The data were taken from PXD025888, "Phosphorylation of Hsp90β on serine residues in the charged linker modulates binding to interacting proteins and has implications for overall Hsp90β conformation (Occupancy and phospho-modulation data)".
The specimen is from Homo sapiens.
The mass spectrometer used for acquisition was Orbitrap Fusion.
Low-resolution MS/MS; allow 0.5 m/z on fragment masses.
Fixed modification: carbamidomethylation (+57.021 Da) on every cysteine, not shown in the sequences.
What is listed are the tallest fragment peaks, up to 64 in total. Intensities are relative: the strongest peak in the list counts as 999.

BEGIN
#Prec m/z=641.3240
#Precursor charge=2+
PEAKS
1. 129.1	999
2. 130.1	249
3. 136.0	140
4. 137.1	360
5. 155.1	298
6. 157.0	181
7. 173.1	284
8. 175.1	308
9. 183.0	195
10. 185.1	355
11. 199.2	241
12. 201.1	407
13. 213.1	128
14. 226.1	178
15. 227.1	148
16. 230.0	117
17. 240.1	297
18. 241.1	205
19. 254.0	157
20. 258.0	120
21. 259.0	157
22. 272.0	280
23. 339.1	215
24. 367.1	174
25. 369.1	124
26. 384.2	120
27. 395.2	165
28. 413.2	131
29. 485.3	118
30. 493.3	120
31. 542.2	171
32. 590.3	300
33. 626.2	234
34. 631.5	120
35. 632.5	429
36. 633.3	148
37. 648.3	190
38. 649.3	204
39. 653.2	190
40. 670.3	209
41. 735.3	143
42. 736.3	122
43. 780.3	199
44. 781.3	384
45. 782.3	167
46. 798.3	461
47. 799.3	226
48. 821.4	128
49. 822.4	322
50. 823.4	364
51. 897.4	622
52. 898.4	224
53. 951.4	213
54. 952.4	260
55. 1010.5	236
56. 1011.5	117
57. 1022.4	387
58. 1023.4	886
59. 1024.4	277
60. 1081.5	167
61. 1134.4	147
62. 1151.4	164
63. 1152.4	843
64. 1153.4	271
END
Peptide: EAALVQQEEEK(+8)
Probability correct: 99%
Molecular formula: C47[13C]6H88N12[15N]2O22; Precursor error: -0.4 ppm; Bonds covered: 9 of 10; Measured neutral mass: 1280.633 Da
Assigned peaks:
137.1,y1-H2O
155.1,y1
173.1,a2
183.0,b2-H2O
201.1,b2
254.0,b3-H2O
272.0,b3
367.1,b4-H2O
413.2,y3
542.2,y4
632.5,prec-H2O(2+)
653.2,y5-NH3
670.3,y5
781.3,y6-NH3
782.3,y6-NH3 isotope
798.3,y6
799.3,y6 isotope
897.4,y7
898.4,y7 isotope
1010.5,y8
1011.5,y8 isotope
1081.5,y9
1152.4,y10
1153.4,y10 isotope